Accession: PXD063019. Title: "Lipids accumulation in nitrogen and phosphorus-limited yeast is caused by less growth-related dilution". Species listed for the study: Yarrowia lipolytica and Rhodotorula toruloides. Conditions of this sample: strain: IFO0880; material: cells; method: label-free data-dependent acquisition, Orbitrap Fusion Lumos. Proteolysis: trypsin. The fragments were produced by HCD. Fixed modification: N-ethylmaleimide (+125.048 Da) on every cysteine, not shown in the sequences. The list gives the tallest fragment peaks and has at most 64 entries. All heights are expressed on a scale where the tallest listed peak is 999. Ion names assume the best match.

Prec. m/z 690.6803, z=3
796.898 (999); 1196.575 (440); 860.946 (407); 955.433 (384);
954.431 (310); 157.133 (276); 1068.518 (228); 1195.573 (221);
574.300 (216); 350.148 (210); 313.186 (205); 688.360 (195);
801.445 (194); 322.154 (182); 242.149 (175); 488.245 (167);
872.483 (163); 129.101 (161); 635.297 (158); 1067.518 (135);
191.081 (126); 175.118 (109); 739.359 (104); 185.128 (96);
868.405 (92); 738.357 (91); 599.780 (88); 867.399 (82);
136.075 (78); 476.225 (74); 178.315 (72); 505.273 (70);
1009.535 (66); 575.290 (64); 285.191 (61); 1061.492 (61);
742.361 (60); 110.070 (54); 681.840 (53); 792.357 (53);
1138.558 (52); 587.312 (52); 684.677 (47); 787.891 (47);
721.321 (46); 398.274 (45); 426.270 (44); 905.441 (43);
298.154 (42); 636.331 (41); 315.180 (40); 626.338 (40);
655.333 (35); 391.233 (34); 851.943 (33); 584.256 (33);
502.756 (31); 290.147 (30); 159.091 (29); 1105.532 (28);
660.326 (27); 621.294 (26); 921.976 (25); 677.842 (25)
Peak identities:
m/z 175.118: y1 +R
m/z 290.147: y2 +D
m/z 488.245: y4 +PT
m/z 587.312: y5 +V
m/z 688.360: y6 +T
m/z 801.445: y7 +L
m/z 872.483: y8 +A
m/z 1009.535: y9 +H
m/z 505.273: y9++
m/z 626.338: y11++ +LE
m/z 796.898: y14++ +PED
m/z 860.946: y15++ +K
m/z 574.300: y15+++
m/z 350.148: b2 +YW
m/z 575.290: b4 +KP
m/z 1061.492: b8
m/z 599.780: b9++ +H
m/z 635.297: b10++ +A
m/z 742.361: b12++ +LT
m/z 739.359: y13-H2O++
m/z 787.891: y14-H2O++
m/z 851.943: y15-H2O++
m/z 322.154: a2
m/z 684.677: parent-H2O+++
m/z 157.133: int AL-CO
m/z 185.128: int AL
m/z 315.180: int WK
m/z 584.256: int PEDLE
m/z 110.070: H immonium
m/z 136.075: Y immonium
m/z 159.091: W immonium
Peptide: YWKPEDLEHALTVPTDR (high, 99%)
Calculated mass: 2069.0218 Da
Error: -1.3 ppm
Intensity explained: 55%
Measured neutral mass: 2069.019 Da